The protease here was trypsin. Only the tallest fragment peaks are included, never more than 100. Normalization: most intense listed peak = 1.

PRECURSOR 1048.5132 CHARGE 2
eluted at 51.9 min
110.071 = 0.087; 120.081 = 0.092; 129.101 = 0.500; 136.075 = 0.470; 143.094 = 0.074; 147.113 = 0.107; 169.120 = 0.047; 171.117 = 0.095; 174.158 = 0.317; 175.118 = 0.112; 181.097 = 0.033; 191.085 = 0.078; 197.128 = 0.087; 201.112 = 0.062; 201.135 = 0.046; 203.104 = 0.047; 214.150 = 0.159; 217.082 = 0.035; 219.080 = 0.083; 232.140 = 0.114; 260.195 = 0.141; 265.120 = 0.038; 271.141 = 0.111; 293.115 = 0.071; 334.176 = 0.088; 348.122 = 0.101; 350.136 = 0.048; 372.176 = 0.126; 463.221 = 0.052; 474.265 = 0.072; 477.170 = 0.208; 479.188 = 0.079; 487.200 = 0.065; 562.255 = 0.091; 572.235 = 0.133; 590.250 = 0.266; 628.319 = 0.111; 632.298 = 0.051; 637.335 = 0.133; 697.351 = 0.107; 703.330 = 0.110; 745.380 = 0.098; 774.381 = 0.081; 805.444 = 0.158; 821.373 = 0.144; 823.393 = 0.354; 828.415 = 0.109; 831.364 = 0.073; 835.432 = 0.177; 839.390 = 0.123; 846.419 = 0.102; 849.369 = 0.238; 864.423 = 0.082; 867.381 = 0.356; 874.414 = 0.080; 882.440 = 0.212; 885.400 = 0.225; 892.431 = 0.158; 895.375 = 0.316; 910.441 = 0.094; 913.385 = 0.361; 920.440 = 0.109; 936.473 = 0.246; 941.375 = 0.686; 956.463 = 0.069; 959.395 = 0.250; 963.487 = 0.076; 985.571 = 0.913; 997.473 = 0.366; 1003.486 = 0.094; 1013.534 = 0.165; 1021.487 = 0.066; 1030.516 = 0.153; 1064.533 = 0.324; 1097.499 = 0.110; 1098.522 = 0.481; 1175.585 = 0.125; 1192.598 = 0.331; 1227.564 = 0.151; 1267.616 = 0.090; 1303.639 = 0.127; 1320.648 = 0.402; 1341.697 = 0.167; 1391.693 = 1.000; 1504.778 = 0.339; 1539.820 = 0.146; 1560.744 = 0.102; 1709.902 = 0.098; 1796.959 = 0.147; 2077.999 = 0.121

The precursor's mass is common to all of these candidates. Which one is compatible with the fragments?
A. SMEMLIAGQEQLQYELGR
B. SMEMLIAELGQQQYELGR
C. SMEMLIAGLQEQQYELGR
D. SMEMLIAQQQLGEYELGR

Candidate D.

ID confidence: near certain
Peaks accounted for: 1391.693: y12, 136.075: Imm-Y, 1320.648: y11, 823.393: y7, 1504.778: y13, 1192.598: y10, 1064.533: y9, 936.473: y8, 637.335: y5, 1303.639: y11-NH3, 1175.585: y10-NH3, 232.140: y2, 175.118: y1, 348.122: b3, 219.080: b2, 191.085: a2, 474.265: y4, 463.221: internal-LGEY, 350.136: internal-GEY